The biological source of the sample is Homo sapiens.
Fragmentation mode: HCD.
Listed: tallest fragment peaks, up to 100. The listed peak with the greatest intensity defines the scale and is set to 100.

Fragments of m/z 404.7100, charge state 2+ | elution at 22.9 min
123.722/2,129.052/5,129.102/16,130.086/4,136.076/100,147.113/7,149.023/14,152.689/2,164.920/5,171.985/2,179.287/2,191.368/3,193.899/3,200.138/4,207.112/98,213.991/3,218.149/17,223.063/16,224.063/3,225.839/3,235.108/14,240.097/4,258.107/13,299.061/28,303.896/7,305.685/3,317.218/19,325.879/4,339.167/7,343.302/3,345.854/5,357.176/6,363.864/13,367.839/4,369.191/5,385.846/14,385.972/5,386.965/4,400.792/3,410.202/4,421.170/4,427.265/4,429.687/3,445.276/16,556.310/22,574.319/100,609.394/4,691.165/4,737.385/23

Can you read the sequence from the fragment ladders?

The neutral mass is 807.405 Da for the 2+ precursor at m/z 404.7100.

Here is the y series, read from the C-terminus and starting from water plus a proton (19.018):
y1 147.113: +128.095 = K
y2 218.149: +71.036 = A
y3 317.218: +99.069 = V
y4 445.276: +128.058 = Q
y5 574.319: +129.043 = E
y6 737.385: +163.066 = Y
Subtracting the last y ion from MH+: 71.03 = A

The matching sequence is AYEQVAK, which has a calculated mass of 807.413 Da.

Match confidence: highly likely, 90%
Fragment ions: y1-H2O at 129.102 | y1-NH3 at 130.086 | Y immonium at 136.076 | y1 at 147.113 | y2-H2O at 200.138 | a2 at 207.112 | y2 at 218.149 | b2 at 235.108 | internal EQ-H2O at 240.097 | internal EQ at 258.107 | y3 at 317.218 | internal EQV-H2O at 339.167 | internal EQV at 357.176 | y6^2+ at 369.191 | internal YEQ at 421.170 | y4-H2O at 427.265 | y4 at 445.276 | y5-H2O at 556.310 | y5 at 574.319 | y6 at 737.385